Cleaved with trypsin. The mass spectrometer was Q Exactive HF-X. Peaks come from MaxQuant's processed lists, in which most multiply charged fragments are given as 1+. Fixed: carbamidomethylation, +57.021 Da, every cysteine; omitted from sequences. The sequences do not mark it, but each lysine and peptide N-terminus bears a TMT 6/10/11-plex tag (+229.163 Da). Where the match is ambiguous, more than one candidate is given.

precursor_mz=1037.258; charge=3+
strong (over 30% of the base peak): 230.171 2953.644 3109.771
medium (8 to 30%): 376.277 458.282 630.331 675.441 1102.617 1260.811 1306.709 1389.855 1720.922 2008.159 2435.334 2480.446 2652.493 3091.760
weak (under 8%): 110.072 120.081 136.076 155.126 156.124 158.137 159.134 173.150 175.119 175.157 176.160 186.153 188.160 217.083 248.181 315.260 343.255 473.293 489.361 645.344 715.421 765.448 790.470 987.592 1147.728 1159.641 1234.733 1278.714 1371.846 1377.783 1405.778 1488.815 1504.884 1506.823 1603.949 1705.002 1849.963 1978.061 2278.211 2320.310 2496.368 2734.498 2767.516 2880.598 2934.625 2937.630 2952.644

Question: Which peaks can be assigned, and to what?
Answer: 120.081 immonium F, 230.171 cleaved tag, 315.260 a1, 343.255 b1, 376.277 y1, 458.282 b2, 473.293 DK internal, 489.361 y2, 630.331 b4, 645.344 b8-NH3++, 675.441 y3, 715.421 DELK internal, 790.470 y4, 987.592 b5, 1102.617 b6, 1147.728 y5, 1159.641 b7, 1260.811 y6, 1278.714 a8, 1306.709 b8, 1371.846 y7-H2O, 1377.783 a9, 1389.855 y7, 1405.778 b9, 1488.815 b10-H2O, 1504.884 y8, 1506.823 b10, 1603.949 y9, 1705.002 y10, 1720.922 b12, 1849.963 b13, 2008.159 y13, 2320.310 b15, 2435.334 b16, 2480.446 y15, 2652.493 y17, 2734.498 b18, 2767.516 y18, 3109.771 parent

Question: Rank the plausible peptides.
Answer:
1) IDGDKDGFVTVDELKDWIK, firm

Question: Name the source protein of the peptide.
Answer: Calumenin (CALU, O43852), residues 80 to 98.

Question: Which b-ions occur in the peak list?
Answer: b1, b2, b4, b5, b6, b7, b8, b9, b10, b12, b13, b15, b16 and b18.

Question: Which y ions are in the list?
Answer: y1, y2, y3, y4, y5, y6, y7, y8, y9, y10, y13, y15, y17 and y18.